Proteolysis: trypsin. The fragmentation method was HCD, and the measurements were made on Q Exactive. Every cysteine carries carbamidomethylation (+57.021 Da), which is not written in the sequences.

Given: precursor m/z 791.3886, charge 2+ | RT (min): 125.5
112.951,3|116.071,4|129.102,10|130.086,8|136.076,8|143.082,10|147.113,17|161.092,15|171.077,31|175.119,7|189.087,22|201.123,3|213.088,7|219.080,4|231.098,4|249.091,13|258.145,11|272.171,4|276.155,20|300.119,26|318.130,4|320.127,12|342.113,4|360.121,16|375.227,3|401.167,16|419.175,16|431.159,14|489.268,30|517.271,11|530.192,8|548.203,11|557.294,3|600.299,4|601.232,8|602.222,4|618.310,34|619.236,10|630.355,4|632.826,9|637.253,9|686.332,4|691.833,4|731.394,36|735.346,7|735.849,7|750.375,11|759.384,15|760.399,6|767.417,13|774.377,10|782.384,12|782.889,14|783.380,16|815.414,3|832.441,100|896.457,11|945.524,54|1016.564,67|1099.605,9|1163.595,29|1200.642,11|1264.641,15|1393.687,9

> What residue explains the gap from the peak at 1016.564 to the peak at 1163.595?
Delta = 147.031; match: methionine (M) with oxidation (residue mass 147.035).

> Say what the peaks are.
y1 +K 147.11
y2 +E 276.16
y3 +V 375.23
y4 +N 489.27
y5 +E 618.31
y6 +L 731.39
y7 +T 832.44
y8 +L 945.52
y9 +A 1016.56
y10 +M(ox) 1163.60
y11 +T 1264.64
y11 2+ 632.83
y12 +E 1393.69
b2 +ST 189.09
b3 +E 318.13
b4 +T 419.18
b6 +M(ox)A 637.25
y1-H2O 129.10
y1-NH3 130.09
y2-H2O 258.15
y5-H2O 600.30
y7-NH3 815.41
y10-CH4SO 1099.61
y11-CH4SO 1200.64
b2-H2O 171.08
b3-H2O 300.12
b4-H2O 401.17
b5-H2O 548.20
b6-H2O 619.24
b7-CH4SO 686.33
a2 161.09
parent-CH4SO 2+ 759.38
parent-H2O 2+ 782.38
int(TE-H2O) 213.09
int(M(ox)A) 219.08
int(TE) 231.10
int(TM(ox)) 249.09
int(TM(ox)A) 320.13
parent-H2O 2+ isotope 782.89

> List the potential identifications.
STETM(ox)ALTLENVEK (99%)

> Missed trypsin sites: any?
It has none.

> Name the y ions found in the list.
y1, y2, y3, y4, y5, y6, y7, y8, y9, y10, y11 and y12.